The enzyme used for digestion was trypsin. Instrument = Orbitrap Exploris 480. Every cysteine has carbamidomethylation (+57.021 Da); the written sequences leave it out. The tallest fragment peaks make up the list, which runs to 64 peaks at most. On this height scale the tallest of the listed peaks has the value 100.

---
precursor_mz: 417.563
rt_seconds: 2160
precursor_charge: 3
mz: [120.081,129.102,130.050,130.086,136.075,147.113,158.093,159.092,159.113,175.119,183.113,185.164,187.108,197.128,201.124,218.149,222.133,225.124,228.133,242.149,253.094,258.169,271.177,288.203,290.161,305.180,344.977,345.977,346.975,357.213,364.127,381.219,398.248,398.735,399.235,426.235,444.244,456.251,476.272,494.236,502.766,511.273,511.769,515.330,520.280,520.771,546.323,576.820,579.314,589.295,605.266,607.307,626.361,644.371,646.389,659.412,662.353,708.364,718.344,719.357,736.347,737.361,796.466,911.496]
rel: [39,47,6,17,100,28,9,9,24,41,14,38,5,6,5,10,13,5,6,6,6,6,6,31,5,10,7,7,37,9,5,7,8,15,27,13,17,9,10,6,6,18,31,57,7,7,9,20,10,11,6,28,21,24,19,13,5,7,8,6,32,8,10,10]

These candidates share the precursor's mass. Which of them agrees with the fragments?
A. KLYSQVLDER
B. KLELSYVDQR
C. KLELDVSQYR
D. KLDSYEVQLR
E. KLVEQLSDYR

Candidate D. Series b and y, matched ions: 1 for A, 1 for B, 1 for C, 9 for D and 1 for E.

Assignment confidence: 99%
Assigned peaks: {"136.075": "Y immonium", "158.093": "y1-NH3", "175.119": "y1", "228.133": "internal-VQ", "242.149": "internal-QL", "258.169": "y4++", "271.177": "y2-NH3", "288.203": "y2", "357.213": "b3", "398.248": "y3-H2O", "399.235": "y3-NH3", "426.235": "b4-H2O", "444.244": "b4", "515.330": "y4", "579.314": "a5", "589.295": "b5-H2O", "607.307": "b5", "626.361": "y5-H2O", "644.371": "y5", "718.344": "b6-H2O", "736.347": "b6"}
Probably co-isolated: VLQDHLQLSAK [z=3] - y1 147.113, y2 218.149, y3 305.180, y5 546.323, y6 659.412, y7 796.466, y8 911.496